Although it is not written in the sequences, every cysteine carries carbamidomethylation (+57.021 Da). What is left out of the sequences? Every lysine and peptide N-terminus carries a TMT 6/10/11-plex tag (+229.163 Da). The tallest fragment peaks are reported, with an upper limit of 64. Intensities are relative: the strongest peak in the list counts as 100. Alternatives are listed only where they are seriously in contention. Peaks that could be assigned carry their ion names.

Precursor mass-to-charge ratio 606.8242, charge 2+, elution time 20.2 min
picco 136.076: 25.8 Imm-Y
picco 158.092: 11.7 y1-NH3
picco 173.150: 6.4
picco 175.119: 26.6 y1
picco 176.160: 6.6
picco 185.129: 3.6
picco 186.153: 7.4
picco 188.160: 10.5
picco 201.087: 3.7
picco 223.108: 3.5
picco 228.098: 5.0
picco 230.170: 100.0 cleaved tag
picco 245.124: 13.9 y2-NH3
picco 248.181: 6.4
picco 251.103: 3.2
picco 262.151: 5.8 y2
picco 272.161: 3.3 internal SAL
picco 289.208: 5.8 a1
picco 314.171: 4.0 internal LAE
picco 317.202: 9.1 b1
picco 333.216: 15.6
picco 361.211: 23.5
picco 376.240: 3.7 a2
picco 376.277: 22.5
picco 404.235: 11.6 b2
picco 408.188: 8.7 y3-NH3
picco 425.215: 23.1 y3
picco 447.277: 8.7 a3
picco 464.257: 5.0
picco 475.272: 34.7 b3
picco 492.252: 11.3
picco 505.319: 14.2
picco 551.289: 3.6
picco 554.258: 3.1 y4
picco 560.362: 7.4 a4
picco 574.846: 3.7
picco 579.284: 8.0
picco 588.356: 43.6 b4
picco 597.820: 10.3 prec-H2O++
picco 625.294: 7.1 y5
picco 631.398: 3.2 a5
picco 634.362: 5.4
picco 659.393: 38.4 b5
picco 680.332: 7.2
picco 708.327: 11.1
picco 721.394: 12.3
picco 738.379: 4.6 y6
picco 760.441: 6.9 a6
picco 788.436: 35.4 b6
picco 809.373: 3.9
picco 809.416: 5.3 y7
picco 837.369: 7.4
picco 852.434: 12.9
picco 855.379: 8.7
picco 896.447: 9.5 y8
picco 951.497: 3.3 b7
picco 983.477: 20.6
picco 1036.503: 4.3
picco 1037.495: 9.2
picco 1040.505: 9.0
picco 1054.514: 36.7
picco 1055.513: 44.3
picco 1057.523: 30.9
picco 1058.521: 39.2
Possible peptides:
1. SSALAEYSR: 99%
Modified residues: only the fixed ones
Chemical formula: C49[13C]4H86N13[15N]O18
Calculated mass: 1211.6349 Da
Precursor mass error: -0.9 ppm
Intensity explained: 53%
Backbone bonds with an ion: 8 of 8
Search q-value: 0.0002
Organism: Rattus norvegicus
Measured neutral mass: 1211.634 Da
Residues the ladder does not order: none

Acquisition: The material is from Rattus norvegicus. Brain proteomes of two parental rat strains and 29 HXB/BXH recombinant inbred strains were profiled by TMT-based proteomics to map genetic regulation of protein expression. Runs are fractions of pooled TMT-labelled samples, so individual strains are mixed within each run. Sample details: material: whole brain. Digestion was done with trypsin. Which instrument and fragmentation? Orbitrap Fusion and HCD.